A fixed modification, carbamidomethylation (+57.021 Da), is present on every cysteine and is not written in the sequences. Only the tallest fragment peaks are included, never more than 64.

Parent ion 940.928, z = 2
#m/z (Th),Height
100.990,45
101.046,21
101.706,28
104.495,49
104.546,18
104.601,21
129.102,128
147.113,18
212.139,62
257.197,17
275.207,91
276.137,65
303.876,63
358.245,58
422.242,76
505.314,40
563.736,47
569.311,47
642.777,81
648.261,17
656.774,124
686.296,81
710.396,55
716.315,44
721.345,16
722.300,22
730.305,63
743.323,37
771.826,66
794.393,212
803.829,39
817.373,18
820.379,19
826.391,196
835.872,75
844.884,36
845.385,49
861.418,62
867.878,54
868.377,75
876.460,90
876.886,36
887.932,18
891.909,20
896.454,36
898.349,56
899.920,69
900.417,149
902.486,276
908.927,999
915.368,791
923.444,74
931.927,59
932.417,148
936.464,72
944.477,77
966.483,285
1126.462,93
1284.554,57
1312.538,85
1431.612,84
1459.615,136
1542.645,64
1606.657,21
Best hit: NDGHYRGDPNWFM(+15.99)KK - very strong, 99%
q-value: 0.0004; Protein match: Transgelin (TAGLN, Q01995); Position in protein: 141-155; Neutral mass: 1879.841 Da; Order not fixed by the main ion series: N1-D2, G3-R6, G7-D8, P9-N10
Peak annotations: 908.927 precursor-64^2 | 915.368 b8 | 966.483 y7 | 902.486 y7-64 | 794.393 y13-64^2 | 826.391 y13^2 | 932.417 precursor-17^2 | 1459.615 b12 | 129.102 y1-18 | 656.774 b11^2 | 1126.462 b10 | 275.207 y2 | 1312.538 b11 | 1431.612 a12 | 422.242 y3 | 868.377 b14^2 iso1 | 276.137 M(+15.99)K internal | 1542.645 b13-64 | 730.305 b12^2 | 931.927 precursor-18^2 | 358.245 y3-64 | 1284.554 a11 | 898.349 b8-17 | 867.878 b14^2 | 563.736 b10^2 | 569.311 y4 | 505.314 y4-64 | 803.829 b13^2 | 743.323 b6 | 1606.657 b13 | 820.379 PNWFM(+15.99)K internal | 147.113 y1 | 648.261 b11-17^2 | 257.197 y2-18

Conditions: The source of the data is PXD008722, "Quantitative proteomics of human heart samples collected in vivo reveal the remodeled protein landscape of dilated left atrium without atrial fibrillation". Sample organism: Homo sapiens. Conditions of this sample: material: right atrium biopsy; clinical group: mitral valve regurgitation; fraction: 8. Digestion was done with trypsin. Spectra from Q Exactive, fragmentation method HCD.